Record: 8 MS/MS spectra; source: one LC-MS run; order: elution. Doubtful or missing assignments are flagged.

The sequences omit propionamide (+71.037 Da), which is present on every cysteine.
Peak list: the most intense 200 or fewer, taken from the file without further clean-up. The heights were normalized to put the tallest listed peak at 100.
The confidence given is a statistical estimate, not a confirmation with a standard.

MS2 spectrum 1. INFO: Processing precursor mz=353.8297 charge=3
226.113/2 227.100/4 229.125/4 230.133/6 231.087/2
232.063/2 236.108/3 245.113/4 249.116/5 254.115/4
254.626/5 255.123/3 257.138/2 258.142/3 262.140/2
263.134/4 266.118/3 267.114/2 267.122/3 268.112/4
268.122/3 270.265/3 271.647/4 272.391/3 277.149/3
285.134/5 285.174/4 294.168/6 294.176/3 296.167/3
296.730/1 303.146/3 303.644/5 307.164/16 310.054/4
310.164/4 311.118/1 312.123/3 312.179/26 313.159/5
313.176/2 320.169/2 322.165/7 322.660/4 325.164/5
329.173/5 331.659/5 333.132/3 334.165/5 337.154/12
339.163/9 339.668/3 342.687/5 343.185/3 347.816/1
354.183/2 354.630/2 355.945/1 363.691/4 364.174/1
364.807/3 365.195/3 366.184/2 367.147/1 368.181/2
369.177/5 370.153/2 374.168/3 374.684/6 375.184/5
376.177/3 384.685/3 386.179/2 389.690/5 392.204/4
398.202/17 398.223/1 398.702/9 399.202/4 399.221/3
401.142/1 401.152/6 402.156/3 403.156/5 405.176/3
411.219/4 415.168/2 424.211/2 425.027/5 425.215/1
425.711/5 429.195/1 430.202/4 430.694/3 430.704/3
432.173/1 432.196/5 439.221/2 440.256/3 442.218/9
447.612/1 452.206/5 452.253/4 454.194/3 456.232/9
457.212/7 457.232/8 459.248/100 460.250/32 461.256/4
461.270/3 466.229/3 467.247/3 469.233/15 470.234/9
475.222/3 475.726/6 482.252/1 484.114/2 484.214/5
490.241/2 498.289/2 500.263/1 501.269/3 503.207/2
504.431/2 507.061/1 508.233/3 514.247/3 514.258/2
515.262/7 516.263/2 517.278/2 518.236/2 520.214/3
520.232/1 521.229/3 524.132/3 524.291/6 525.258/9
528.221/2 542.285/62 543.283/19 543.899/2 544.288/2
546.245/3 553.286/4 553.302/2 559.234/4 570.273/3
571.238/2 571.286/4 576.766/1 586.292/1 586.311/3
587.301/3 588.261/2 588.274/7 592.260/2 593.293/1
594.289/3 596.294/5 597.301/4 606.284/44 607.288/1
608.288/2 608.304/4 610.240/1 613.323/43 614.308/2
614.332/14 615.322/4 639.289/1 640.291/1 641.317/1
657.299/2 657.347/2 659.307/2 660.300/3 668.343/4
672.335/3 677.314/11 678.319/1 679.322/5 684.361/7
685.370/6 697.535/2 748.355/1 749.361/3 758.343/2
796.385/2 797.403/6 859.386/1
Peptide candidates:
- EAE[-18.0106]AAM[+15.9949]FHR (moderate, 70%)
- E[-18.0106]AEAAM[+15.9949]FHR (very weak, 15%)
Localization is not certain.
Fragment ions, assuming the first: y3+ = 459.248; y4-CH4SO+ = 542.285; y4+ = 606.284; y5-CH4SO+ = 613.323; y3+ M+1 = 460.250; y2+ = 312.179; y4-CH4SO+ M+1 = 543.283; y7-CH4SO++ = 398.202; y5-CH4SO++ = 307.164; y5-CH4SO+ M+1 = 614.332; y5+ = 677.314; y3-NH3+ = 442.218; y7-CH4SO++ M+1 = 398.702; y5++ = 339.163; y8-NH3++ = 457.212; y6-CH4SO+ = 684.361; y4-H2O+ = 588.274; int E[-18.0106]AAM[+15.9949] = 401.152; y2-H2O+ = 294.168; y6++ = 374.684; y6-CH4SO+ M+1 = 685.370; y4++ = 303.644; y6++ M+1 = 375.184; y4-CH4SO++ = 271.647; y7-CH4SO++ M+2 = 399.202; int AE[-18.0106]A = 254.115; y7++ = 430.202; y3+ M+2 = 461.256; b5+ = 454.194; int E[-18.0106]AAM[+15.9949] M+1 = 402.156; y5-NH3+ = 660.300; y7++ M+1 = 430.704; b3+ = 312.123; y5++ M+1 = 339.668; y4-CH4SO+ M+2 = 544.288; int AM[+15.9949]FH = 503.207; y7+ = 859.386; y4+ M+1 = 607.288; y5+ M+1 = 678.319; int M[+15.9949]FH = 432.173; y6+ = 748.355

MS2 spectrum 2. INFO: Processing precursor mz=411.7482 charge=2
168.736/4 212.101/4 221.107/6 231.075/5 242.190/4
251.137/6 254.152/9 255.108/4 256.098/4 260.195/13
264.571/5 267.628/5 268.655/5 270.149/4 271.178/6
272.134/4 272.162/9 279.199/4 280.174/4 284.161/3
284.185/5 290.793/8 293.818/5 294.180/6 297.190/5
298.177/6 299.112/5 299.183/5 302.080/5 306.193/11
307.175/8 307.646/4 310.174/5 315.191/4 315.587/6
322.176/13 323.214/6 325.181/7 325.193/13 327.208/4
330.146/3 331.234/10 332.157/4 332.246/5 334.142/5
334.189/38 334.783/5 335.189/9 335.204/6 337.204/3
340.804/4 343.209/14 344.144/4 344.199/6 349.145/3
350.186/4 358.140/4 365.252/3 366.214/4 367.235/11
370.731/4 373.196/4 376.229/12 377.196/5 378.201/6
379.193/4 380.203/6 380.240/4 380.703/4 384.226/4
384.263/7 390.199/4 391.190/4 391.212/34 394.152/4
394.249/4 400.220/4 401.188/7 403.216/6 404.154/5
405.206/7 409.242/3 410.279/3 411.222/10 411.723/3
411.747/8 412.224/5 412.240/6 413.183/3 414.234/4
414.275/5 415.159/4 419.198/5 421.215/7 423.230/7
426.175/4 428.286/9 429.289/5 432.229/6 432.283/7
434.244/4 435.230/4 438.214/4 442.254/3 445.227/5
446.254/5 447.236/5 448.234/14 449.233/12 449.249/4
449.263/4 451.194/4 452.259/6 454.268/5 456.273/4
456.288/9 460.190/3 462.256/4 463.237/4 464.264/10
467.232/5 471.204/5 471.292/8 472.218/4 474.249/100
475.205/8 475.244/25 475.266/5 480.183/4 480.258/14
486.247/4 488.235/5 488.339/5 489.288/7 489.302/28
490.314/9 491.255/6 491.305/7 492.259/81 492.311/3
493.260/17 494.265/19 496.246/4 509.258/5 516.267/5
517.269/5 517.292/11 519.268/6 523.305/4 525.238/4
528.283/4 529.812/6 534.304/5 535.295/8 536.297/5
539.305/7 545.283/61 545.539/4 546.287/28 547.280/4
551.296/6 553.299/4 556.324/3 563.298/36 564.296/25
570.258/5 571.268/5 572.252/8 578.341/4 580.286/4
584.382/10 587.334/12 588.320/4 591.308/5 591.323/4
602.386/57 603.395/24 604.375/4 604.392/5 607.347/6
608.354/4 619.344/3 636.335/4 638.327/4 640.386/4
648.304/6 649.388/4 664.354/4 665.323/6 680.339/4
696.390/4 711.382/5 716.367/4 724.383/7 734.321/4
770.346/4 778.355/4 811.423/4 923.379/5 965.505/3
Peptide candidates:
- HT[-18.0106]LTQIK (moderate, 80%)
Fragment ions: b5-H2O+ = 545.283; y5+ = 602.386; b3+ = 334.189; b5+ = 563.298; b5-H2O+ M+1 = 546.287; y4+ = 489.302; y6++ = 343.209; y2+ = 260.195; a3+ = 306.193; y5-H2O+ = 584.382; b3+ M+1 = 335.189; p++ = 411.747; y4-H2O+ = 471.292; a5+ = 535.295; b2+ = 221.107; int T[-18.0106]LT = 298.177; a5+ M+1 = 536.297; b4+ = 435.230

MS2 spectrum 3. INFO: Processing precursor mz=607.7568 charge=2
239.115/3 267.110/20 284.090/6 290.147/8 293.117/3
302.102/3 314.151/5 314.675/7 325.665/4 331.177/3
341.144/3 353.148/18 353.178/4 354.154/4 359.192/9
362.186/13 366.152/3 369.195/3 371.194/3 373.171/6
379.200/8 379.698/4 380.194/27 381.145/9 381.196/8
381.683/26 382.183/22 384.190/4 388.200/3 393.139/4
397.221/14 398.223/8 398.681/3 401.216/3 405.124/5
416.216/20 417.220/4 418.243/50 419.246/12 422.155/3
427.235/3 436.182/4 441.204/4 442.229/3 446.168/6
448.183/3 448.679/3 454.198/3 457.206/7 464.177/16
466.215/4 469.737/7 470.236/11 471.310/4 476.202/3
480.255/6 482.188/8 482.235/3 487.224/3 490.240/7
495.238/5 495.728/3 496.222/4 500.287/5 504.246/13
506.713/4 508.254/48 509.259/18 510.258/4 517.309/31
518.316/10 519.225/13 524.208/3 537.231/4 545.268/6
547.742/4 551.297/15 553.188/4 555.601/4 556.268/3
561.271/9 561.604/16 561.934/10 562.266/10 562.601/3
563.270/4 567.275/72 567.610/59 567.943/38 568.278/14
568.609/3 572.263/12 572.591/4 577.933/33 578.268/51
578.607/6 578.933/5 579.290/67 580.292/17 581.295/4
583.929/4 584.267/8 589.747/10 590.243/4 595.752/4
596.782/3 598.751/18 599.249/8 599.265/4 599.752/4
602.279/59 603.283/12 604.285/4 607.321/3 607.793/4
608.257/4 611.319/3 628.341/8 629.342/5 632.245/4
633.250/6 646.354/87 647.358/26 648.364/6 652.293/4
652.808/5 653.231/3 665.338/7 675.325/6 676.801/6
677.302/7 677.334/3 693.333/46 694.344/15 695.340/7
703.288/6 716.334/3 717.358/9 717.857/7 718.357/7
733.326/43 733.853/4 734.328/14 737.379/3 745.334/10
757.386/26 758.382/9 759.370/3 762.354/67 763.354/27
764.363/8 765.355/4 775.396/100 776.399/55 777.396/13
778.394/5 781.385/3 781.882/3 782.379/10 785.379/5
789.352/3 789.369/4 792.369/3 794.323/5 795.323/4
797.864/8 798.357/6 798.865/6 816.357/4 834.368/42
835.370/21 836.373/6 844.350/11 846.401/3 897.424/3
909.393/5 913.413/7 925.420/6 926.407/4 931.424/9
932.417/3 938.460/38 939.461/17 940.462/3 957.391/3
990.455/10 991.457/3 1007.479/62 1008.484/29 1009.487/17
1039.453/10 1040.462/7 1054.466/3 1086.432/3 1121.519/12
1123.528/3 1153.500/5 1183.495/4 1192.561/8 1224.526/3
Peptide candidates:
- AD[-18.0106]DPTMGEGPDK (weak, 45%)
- ADD[-18.0106]PTMGEGPDK (weak, 45%)
Localization is not certain.
Fragment ions, assuming the first: y6+ = 602.279; y7+ = 733.326; y8+ = 834.368; y8+ M+1 = 835.370; y4+ = 416.216; a4+ = 353.148; p-H2O++ = 598.751; b5-H2O+ = 464.177; y7+ M+1 = 734.328; y6+ M+1 = 603.283; b4+ = 381.145; y9+ = 931.424; y3+ = 359.192; b5+ = 482.188; p-H2O++ M+1 = 599.249; y6-H2O+ = 584.267; y9-H2O+ = 913.413; y9-H2O++ = 457.206; y5+ = 545.268; b3+ = 284.090; y8+ M+2 = 836.373; y9++ = 466.215; p-H2O++ M+2 = 599.752; y8-H2O+ = 816.357; a4+ M+1 = 354.154; y4+ M+1 = 417.220; y6+ M+2 = 604.285; a5+ = 454.198

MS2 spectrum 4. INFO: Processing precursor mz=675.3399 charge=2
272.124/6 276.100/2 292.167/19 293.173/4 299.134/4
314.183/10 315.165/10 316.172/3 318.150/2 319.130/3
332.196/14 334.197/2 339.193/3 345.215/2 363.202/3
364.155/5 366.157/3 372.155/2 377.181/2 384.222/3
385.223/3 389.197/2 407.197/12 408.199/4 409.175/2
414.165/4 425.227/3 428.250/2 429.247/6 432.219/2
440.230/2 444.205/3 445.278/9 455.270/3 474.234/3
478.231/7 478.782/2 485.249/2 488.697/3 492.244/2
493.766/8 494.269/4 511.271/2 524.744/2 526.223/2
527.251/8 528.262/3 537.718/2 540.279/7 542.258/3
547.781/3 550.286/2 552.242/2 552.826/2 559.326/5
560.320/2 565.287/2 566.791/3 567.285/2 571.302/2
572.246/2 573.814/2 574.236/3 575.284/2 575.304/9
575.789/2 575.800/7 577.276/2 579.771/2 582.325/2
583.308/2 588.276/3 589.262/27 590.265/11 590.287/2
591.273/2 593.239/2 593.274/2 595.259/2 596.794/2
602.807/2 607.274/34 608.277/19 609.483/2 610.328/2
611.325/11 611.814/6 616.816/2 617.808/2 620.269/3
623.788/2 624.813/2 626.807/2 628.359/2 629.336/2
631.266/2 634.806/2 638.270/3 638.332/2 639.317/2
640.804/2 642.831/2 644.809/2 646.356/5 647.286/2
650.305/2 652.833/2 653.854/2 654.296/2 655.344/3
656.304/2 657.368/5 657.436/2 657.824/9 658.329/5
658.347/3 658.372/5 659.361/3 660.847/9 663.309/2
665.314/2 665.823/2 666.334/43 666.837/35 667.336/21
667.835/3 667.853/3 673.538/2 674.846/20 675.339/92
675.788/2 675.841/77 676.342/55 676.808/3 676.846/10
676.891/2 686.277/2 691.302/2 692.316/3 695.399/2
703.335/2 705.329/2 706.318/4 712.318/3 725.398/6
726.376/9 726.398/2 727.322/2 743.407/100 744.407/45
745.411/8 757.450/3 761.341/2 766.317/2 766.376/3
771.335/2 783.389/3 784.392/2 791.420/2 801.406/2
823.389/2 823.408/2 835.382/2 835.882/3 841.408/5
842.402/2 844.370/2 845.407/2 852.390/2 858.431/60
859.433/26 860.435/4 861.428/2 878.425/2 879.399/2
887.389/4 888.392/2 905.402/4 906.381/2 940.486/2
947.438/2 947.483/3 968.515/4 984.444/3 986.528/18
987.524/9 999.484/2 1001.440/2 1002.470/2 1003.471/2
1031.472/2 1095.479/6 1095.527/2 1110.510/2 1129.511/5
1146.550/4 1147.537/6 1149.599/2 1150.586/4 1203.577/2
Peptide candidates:
- EAYKDPSNLQGK (very strong, 99%)
Fragment ions: y7+ = 743.407; p++ = 675.339; p++ M+1 = 675.841; y8+ = 858.431; p++ M+2 = 676.342; y7+ M+1 = 744.407; p-H2O++ = 666.334; p-H2O++ M+1 = 666.837; b5+ = 607.274; b5-H2O+ = 589.262; y8+ M+1 = 859.433; p-H2O++ M+2 = 667.336; int YK = 292.167; b5+ M+1 = 608.277; y9+ = 986.528; y3+ = 332.196; int YKD = 407.197; b5-H2O+ M+1 = 590.265; y3-H2O+ = 314.183; y3-NH3+ = 315.165; p++ M+3 = 676.846; y4+ = 445.278; y7-NH3+ = 726.376; y9+ M+1 = 987.524; y10++ = 575.304; y9++ = 493.766; y7+ M+2 = 745.411; int AYKD = 478.231; int PSNLQ = 540.279; y10++ M+1 = 575.800; y7-H2O+ = 725.398; y8-NH3+ = 841.408; y5+ = 559.326; b3+ = 364.155; y6+ = 646.356; b10-NH3+ = 1129.511; b8+ = 905.402; int YKD M+1 = 408.199; int PSN = 299.134; int DPSN = 414.165; y9++ M+1 = 494.269; int YK M+1 = 293.173; b8-H2O+ = 887.389; y8+ M+2 = 860.435; b10+ = 1146.550; y9-H2O+ = 968.515; p-H2O++ M+3 = 667.835; y7-H2O++ = 363.202; y3-NH3+ M+1 = 316.172; b4-H2O+ = 474.234; y10-NH3++ = 566.791; b8-H2O++ = 444.205; b4+ = 492.244; y9-NH3++ = 485.249; y4-NH3+ = 428.250; y6-NH3+ = 629.336; y7-H2O+ M+1 = 726.398; b5-H2O+ M+2 = 591.273; y10+ = 1149.599; b8-H2O+ M+1 = 888.392; b11+ = 1203.577; b11-H2O++ = 593.274

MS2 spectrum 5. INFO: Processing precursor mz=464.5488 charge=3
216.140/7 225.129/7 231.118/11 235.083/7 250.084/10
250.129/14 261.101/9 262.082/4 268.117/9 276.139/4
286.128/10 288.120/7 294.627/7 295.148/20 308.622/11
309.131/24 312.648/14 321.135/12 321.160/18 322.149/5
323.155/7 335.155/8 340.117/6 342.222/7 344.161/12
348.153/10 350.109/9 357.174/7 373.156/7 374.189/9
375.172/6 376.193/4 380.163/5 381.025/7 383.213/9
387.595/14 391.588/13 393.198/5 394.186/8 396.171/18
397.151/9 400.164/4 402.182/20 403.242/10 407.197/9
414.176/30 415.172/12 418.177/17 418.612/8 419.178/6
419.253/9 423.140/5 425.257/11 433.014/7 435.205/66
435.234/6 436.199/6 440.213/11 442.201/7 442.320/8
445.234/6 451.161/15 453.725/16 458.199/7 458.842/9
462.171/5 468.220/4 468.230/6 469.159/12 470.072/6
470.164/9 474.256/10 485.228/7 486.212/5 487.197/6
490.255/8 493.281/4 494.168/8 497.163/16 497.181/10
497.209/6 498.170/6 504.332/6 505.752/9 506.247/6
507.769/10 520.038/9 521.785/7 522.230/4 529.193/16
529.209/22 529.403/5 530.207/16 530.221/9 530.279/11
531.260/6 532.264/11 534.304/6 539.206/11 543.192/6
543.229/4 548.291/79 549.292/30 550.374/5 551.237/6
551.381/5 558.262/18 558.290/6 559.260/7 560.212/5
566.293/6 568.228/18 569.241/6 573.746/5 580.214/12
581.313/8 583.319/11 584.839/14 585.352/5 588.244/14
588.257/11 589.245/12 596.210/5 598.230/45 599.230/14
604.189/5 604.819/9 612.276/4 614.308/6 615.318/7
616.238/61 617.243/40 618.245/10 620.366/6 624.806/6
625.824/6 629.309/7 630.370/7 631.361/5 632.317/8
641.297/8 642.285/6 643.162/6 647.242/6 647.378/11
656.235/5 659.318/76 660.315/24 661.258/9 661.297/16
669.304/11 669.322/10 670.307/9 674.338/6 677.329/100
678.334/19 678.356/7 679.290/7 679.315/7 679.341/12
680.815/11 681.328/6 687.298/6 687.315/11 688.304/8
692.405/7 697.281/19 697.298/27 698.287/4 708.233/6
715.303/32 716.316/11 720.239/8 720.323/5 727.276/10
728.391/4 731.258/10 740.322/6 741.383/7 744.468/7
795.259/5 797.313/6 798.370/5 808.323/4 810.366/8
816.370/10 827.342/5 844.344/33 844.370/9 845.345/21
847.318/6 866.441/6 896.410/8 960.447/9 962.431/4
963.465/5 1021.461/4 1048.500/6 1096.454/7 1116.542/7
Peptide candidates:
- FEHDSVELNCK (very strong, 99%)
Fragment ions: y5+ = 677.329; y4+ = 548.291; y5-H2O+ = 659.318; y3+ = 435.205; b5+ = 616.238; b5-H2O+ = 598.230; b5+ M+1 = 617.243; b7+ = 844.344; b6+ = 715.303; b3+ = 414.176; y4+ M+1 = 549.292; b6-H2O+ = 697.298; b4+ = 529.209; b7+ M+1 = 845.345; int LNC = 402.182; y5+ M+1 = 678.334; y9++ = 558.262; y2+ = 321.160; b3-H2O+ = 396.171; y3-NH3+ = 418.177; b4+ M+1 = 530.207; b5-H2O+ M+1 = 599.230; a5+ = 588.244; b5++ = 308.622; y4-H2O+ = 530.279; a6+ = 687.315; b5+ M+2 = 618.245; y8-H2O+ = 960.447; y3-NH3+ M+1 = 419.178; y4-NH3+ = 531.260

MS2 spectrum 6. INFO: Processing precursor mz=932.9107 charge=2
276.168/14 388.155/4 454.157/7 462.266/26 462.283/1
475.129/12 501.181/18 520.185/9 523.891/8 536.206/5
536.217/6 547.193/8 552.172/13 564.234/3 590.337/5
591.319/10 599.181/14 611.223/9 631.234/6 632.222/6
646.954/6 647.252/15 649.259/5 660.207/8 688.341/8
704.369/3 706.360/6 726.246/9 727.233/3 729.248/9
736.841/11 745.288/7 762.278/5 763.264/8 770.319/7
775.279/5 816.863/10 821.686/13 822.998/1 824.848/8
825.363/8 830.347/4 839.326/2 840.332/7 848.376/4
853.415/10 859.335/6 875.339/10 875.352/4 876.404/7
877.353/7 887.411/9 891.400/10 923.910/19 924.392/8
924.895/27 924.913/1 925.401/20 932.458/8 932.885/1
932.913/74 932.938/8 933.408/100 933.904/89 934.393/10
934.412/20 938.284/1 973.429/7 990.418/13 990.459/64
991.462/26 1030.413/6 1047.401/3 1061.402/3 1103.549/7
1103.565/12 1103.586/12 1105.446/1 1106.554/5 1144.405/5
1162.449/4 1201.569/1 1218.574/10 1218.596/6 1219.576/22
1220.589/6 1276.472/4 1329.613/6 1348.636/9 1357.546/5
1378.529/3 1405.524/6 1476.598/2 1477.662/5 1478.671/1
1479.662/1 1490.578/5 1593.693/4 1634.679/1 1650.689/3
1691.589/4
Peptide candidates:
- SQGDMQDLNGN[+0.9840]NQSVTR (weak, 50%)
- SQGDMQDLN[+0.9840]GNNQSVTR (weak, 40%)
Localization is not certain.
Fragment ions, assuming the first: p++ M+1 = 933.408; p++ M+2 = 933.904; p++ = 932.913; y9+ = 990.459; y4+ = 462.266; y9+ M+1 = 991.462; p++ M+3 = 934.412; p-H2O++ = 923.910; b5-H2O+ = 501.181; b6+ = 647.252; y2+ = 276.168; y15-NH3++ = 816.863; y11+ = 1218.574; y15++ = 825.363; p-NH3++ = 924.392; y9-NH3+ = 973.429; y8+ = 876.404; y10+ = 1103.549; y12-NH3+ = 1329.613; b14+ = 1490.578; y13+ = 1477.662; b7+ = 762.278; b11-NH3+ = 1144.405; y5+ = 590.337; b8+ = 875.352; y6+ = 704.369; y13+ M+1 = 1478.671; y13+ M+2 = 1479.662

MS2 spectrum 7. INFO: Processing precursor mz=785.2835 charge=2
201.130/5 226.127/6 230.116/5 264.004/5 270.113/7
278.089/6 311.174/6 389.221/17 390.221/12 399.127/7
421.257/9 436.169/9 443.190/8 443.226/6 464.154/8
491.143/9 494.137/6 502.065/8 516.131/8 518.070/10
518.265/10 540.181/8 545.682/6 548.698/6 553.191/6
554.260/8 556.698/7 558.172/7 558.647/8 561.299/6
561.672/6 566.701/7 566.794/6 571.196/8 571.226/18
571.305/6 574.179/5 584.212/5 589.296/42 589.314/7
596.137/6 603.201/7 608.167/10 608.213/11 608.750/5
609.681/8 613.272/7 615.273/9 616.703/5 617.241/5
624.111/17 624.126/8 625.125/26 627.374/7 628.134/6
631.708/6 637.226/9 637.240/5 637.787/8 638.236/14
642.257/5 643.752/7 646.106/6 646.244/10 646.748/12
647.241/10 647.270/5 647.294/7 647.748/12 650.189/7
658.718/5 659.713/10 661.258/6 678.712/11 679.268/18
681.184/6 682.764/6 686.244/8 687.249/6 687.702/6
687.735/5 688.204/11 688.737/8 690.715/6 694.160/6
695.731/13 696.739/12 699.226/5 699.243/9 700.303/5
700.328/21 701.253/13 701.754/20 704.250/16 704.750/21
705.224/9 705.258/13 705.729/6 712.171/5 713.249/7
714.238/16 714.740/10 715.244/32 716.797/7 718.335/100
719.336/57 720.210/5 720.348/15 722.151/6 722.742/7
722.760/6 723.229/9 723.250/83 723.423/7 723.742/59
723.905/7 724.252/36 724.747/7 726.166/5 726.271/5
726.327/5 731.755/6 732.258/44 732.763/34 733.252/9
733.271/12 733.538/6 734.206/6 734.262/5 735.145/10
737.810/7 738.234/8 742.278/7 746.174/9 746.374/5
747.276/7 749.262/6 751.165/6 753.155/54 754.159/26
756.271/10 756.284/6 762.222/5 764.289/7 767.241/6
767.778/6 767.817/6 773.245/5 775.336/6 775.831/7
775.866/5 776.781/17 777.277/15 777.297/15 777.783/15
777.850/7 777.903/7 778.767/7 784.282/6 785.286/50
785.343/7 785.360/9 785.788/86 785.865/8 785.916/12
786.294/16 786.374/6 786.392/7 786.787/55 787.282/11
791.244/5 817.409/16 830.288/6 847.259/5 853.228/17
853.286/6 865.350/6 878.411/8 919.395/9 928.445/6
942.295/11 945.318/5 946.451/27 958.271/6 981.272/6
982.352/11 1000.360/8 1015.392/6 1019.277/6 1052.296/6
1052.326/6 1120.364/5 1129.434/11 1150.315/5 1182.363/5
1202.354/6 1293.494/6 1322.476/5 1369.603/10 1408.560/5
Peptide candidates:
- YDYEEVEAEGANK with an iron(III) ion in place of three protons (+52.911 Da); the site is not settled (strong, 90%)
Fragment ions: y7+ = 718.335; p++ M+1 = 785.788; y7+ M+1 = 719.336; b5+ = 753.155; p++ = 785.286; y6+ = 589.296; y9+ = 946.451; b5+ M+1 = 754.159; y7-H2O+ = 700.328; b4+ = 624.111; y4+ = 389.221; p-NH3++ = 776.781; p++ M+2 = 786.294; y8+ = 817.409; p-NH3++ M+1 = 777.277; p-NH3++ M+2 = 777.783; y5+ = 518.265; b5-H2O+ = 735.145; b8+ = 1052.296; b7+ = 981.272; y9-H2O+ = 928.445

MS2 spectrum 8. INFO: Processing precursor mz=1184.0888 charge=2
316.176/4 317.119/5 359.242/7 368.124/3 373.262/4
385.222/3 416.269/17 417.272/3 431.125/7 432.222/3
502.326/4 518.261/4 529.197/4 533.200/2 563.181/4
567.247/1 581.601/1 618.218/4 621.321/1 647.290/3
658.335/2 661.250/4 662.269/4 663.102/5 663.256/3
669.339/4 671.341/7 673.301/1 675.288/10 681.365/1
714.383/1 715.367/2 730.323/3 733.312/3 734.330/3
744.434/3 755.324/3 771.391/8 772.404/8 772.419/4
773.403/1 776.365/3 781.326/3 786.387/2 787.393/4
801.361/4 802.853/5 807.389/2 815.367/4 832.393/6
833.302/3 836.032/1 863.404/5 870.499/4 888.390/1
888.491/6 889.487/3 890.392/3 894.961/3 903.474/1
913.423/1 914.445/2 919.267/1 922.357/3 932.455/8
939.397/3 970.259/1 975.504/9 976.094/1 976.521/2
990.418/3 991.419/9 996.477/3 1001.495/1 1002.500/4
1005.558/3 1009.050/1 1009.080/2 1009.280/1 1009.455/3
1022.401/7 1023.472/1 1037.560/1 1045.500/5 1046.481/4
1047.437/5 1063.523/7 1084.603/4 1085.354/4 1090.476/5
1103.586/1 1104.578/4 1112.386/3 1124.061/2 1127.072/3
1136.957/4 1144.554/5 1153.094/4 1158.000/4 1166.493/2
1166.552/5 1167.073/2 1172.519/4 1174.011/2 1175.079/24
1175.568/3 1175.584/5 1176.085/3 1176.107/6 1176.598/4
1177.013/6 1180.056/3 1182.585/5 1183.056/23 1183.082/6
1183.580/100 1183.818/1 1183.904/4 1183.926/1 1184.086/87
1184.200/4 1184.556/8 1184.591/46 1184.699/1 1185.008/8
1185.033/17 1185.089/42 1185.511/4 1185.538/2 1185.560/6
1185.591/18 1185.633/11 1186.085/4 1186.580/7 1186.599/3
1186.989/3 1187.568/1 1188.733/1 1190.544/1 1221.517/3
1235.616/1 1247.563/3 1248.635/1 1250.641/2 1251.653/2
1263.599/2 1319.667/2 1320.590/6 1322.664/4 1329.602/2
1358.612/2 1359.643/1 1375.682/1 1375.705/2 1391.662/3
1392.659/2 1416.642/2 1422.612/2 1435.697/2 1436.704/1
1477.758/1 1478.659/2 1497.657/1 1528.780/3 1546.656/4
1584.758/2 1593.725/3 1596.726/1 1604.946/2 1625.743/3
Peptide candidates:
- IQTQM[+15.9949]DVVNAFQ[+0.9840]SGSSIQGALR (weak, 45%)
Fragment ions: p++ = 1184.086; p++ M+1 = 1184.591; p-H2O++ = 1175.079; y4+ = 416.269; y10+ = 975.504; y3+ = 359.242; y20++ = 1063.523; y9+ = 888.491; b7+ = 832.393; p-H2O++ M+1 = 1175.584; b9+ = 1045.500; y11+ = 1104.578; b7-NH3+ = 815.367; y13+ = 1322.664; int VNAF = 432.222; y4+ M+1 = 417.272; y9+ M+1 = 889.487; y7+ = 744.434; p-H2O++ M+2 = 1176.085; b6+ = 733.312; b11+ = 1263.599; b8-NH3+ = 914.445; a11+ = 1235.616

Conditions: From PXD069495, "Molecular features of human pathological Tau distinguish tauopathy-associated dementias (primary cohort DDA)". In terms of species, the sample is from Homo sapiens. Proteins were proteolysed with trypsin. Instrument for these spectra: timsTOF Pro.